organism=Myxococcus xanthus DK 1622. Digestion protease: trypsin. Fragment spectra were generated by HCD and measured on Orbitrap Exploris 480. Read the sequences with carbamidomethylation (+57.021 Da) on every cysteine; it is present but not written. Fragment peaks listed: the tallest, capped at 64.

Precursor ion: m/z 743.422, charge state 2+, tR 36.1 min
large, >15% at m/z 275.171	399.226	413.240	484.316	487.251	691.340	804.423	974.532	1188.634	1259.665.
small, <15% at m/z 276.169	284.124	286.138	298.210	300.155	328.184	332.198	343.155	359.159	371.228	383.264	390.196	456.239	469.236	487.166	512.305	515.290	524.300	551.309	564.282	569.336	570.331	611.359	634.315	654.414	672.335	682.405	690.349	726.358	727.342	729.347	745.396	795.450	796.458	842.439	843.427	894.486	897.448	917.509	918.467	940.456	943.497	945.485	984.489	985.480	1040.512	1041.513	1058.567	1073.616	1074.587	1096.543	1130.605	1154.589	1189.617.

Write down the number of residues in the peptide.
Peptide length = 15 residues.

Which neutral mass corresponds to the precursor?
1484.829 Da = 2 × (m/z − 1.00728).

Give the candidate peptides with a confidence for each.
LLADVGLLGFPN(deam)AGK, almost certain

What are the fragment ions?
275.171 y3, 284.124 internal PN(deam)A, 286.138 internal ADV, 298.210 b3, 300.155 internal LAD, 383.264 internal VGLL, 390.196 y4, 399.226 internal LADV, 413.240 b4, 484.316 a5, 487.251 y5, 512.305 b5, 551.309 b6-H2O, 569.336 b6, 634.315 y6, 654.414 a7, 682.405 b7, 691.340 y7, 804.423 y8, 917.509 y9, 974.532 y10, 1073.616 y11, 1188.634 y12, 1259.665 y13

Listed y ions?
y3, y4, y5, y6, y7, y8, y9, y10, y11, y12 and y13.